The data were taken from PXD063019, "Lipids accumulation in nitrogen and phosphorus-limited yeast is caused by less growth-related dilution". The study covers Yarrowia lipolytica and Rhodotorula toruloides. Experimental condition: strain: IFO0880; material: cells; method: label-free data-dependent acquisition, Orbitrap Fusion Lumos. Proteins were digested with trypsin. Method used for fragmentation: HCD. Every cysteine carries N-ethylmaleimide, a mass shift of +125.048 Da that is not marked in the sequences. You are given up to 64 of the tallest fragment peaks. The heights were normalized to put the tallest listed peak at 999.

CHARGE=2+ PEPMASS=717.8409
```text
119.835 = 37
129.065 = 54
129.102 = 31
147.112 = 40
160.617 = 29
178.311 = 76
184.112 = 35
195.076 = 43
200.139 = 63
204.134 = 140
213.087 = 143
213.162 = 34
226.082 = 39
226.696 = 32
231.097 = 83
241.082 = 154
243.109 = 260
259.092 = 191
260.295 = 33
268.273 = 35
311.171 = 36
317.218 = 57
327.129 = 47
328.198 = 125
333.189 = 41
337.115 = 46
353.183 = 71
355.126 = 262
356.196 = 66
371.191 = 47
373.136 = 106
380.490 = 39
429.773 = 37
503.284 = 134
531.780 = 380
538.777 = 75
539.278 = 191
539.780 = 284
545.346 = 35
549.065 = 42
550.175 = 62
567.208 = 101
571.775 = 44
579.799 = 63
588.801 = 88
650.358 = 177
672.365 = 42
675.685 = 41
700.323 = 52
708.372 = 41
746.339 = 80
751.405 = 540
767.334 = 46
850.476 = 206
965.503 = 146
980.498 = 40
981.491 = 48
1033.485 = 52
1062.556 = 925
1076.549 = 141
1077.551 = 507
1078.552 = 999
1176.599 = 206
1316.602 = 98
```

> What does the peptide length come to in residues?
Peptide length = 13 residues.

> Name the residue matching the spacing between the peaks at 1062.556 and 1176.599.
The spacing of 114.043 matches asparagine (N), whose residue mass is 114.043.

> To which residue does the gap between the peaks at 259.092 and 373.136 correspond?
Delta = 114.044; match: asparagine (N) (residue mass 114.043).

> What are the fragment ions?
y(1) = 147.112, y(2) = 204.134, y(3) = 317.218, y(5) = 503.284, y(6) = 650.358, y(7) = 751.405, y(8) = 850.476, y(9) = 965.503, y(10) = 1062.556, y(10)++ = 531.780, y(11) = 1176.599, y(11)++ = 588.801, b(2) = 259.092, b(3) = 373.136, y(1)-H2O = 129.102, y(11)-H2O++ = 579.799, b(2)-H2O = 241.082, b(3)-H2O = 355.126, b(5)-H2O = 567.208, b(7)-H2O = 767.334, a(2) = 231.097, int PD = 213.087, int NPD = 327.129

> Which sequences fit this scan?
EENPDVTFGEIGK
ID confidence: confident